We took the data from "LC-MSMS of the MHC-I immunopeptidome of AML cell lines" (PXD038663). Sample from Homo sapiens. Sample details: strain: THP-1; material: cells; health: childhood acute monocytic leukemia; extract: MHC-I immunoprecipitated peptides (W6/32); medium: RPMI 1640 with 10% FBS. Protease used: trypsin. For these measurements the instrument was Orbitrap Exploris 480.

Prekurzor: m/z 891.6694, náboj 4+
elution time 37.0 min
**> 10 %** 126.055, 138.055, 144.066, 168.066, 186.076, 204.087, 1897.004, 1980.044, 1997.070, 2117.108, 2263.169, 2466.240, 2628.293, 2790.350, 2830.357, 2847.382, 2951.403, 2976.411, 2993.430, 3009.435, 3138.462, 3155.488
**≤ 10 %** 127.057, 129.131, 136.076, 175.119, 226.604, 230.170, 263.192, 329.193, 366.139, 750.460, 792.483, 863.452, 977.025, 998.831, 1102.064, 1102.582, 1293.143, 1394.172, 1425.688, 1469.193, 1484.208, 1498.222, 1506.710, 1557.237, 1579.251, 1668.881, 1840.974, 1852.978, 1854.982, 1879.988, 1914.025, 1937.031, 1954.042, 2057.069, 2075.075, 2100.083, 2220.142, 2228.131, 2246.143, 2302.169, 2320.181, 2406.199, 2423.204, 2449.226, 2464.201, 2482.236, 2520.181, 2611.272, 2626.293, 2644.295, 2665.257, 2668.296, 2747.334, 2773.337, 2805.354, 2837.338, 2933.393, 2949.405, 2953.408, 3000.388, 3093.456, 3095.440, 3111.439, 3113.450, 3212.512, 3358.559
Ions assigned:
- 175.119: y1 +R
- 329.193: b3 +TAR
- 792.483: b7
- 138.055: ox HexNAc fragment
- 144.066: ox HexNAc fragment
- 168.066: ox HexNAc-2H2O
- 186.076: ox HexNAc-H2O
- 204.087: ox HexNAc
- 366.139: ox HexHexNAc
- 1914.025: Y0
- 2117.108: Y1
- 2263.169: Y1+Fuc
- 2320.181: Y2
- 2466.240: Y2+Fuc
- 2482.236: Y3
- 2644.295: Y4
Call: TARPPLREQQFN[Glycan:HexNAc5Hex3Fuc1]STIR via the M+2 peak
Reliability: probable, 90%
Monoisotopic mass: 3560.6364 Da; Share of listed intensity explained: 40%; Neutral mass: 3562.648 Da (M+2 peak)